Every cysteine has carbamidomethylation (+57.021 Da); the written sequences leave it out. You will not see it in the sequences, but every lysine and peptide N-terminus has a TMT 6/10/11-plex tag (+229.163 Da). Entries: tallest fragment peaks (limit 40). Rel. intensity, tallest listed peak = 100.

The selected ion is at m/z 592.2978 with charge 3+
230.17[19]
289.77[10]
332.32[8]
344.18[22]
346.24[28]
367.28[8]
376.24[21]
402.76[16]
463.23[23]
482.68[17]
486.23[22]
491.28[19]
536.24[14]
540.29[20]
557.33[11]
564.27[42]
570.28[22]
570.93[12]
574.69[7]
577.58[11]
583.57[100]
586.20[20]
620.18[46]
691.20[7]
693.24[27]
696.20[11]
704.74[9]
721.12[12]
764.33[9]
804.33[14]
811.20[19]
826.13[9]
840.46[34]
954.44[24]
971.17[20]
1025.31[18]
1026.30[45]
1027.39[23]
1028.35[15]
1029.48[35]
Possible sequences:
- HPNIICDCCK	99%
Molecular formula: C68[13C]8H125N19[15N]2O21S3
Theoretical neutral mass: 1773.8730 Da
Mass error: -0.8 ppm
Cleavages seen: 8 of 9
Organism: Mus musculus
Assigned peaks: 376.24 y1, 536.24 y2, 696.20 y3, 811.20 y4, 971.17 y5, 486.23 y5 2+, 704.74 y9 2+, 367.28 b1, 289.77 b3 2+, 346.24 b4 2+, 804.33 b5, 402.76 b5 2+, 482.68 b6 2+, 540.29 b7 2+, 620.18 b8 2+, 586.20 precursor-H2O 3+

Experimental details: Source species: Mus musculus. Protease for the digest: trypsin. Ion dissociation was performed by CID. MS2 resolution: low (0.5 m/z tolerance).